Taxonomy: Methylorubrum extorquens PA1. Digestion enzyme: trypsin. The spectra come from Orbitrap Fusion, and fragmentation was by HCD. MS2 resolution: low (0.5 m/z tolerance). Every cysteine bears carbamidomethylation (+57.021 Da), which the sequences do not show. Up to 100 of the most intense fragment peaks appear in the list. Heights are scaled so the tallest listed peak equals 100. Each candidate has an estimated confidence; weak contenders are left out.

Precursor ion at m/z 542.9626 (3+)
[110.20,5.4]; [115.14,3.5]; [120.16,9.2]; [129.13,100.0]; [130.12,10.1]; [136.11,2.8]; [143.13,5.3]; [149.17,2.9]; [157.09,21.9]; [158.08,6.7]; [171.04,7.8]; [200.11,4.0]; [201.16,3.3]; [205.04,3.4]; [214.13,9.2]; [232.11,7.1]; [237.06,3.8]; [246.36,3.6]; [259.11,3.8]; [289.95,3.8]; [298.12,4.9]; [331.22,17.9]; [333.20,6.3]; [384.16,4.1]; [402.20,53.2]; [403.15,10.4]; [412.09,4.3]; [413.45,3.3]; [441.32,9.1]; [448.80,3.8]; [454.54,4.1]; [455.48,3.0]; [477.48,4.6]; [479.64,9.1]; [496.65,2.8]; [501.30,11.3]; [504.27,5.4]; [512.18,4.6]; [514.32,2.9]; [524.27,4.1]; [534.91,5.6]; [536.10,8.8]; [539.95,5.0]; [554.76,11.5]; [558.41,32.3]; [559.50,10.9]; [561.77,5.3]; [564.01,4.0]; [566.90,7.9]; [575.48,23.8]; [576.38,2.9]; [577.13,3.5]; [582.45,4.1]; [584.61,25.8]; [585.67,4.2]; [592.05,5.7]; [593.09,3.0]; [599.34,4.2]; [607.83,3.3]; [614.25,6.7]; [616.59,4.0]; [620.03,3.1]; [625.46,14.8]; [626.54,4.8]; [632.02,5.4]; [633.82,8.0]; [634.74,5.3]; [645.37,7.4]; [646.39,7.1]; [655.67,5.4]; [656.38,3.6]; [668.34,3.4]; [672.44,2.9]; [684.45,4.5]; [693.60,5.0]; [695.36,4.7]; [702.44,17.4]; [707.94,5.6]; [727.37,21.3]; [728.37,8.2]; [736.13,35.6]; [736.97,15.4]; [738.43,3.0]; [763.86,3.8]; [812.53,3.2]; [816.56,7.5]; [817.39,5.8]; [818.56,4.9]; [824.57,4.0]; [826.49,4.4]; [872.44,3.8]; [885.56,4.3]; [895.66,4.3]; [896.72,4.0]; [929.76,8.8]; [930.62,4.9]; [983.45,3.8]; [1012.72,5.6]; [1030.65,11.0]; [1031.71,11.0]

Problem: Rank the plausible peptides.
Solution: {"GVGFVHTLNGSGVAVGR": 0.99}

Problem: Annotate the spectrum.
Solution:
- 120.16: F immonium
- 129.13: a2
- 157.09: b2
- 214.13: b3
- 232.11: y2
- 331.22: y3
- 402.20: y4
- 403.15: y4 13C
- 501.30: y5
- 554.76: b12-H2O²⁺
- 558.41: y6
- 559.50: y6 13C
- 575.48: y12-H2O²⁺
- 584.61: y12²⁺
- 633.82: y13²⁺
- 645.37: y7
- 702.44: y8
- 736.13: y15²⁺
- 1030.65: y11

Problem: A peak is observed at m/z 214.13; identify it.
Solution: The ion at m/z 214.13 is b3, corresponding to the first 3 residues (GVG), charge 1+.